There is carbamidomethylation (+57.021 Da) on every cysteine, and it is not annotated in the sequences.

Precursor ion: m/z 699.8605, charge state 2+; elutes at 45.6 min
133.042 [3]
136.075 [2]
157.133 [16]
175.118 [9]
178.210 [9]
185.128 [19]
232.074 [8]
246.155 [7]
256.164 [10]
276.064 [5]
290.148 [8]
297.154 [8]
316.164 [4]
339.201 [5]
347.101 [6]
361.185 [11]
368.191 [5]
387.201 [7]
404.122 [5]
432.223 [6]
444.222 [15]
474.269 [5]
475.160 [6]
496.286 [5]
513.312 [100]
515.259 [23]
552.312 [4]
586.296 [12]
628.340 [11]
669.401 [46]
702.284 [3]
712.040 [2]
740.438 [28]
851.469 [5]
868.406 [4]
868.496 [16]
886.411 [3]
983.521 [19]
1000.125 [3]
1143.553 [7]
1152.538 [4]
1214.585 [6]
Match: ALACDQAGVPLQR
Match probability: 99%
Calculated monoisotopic mass: 1397.7085 Da
Precursor error: -1.5 ppm
Bond coverage: 8 of 12
Taxon: Mycolicibacterium smegmatis
Observed mass: 1397.706 Da
Termini: one end was not made by the enzyme
Stretches of unproven order: A1-L2, G8-V9, P10-Q12
Explained peaks: 133.042 -> imm C(cam) | 157.133 -> a(2) | 175.118 -> y(1) | 185.128 -> b(2) | 232.074 -> AC internal | 256.164 -> b(3) | 276.064 -> CD internal | 339.201 -> PLQ internal | 347.101 -> ACD internal | 404.122 -> CDQ internal | 475.160 -> ACDQ internal | 496.286 -> y(4)-NH3 | 513.312 -> y(4) | 669.401 -> y(6) | 740.438 -> y(7) | 851.469 -> y(8)-NH3 | 868.496 -> y(8) | 886.411 -> b(9) | 983.521 -> y(9) | 1143.553 -> y(10) | 1214.585 -> y(11)

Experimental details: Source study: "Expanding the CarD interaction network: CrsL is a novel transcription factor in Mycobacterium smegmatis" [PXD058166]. Source species: Mycolicibacterium smegmatis. Sample conditions: material: cells; genotype: ApeB-FLAG; treatment: anhydrotetracycline induction; dose: 10 ng/mL anhydrotetracycline; time: stationary phase (24 h); medium: Middlebrook 7H9 with 0.2% glycerol and 0.05% Tween 80; extract: anti-FLAG immunoprecipitation eluate. The enzyme used for digestion was trypsin. Run on Orbitrap Fusion Lumos, fragmented with HCD.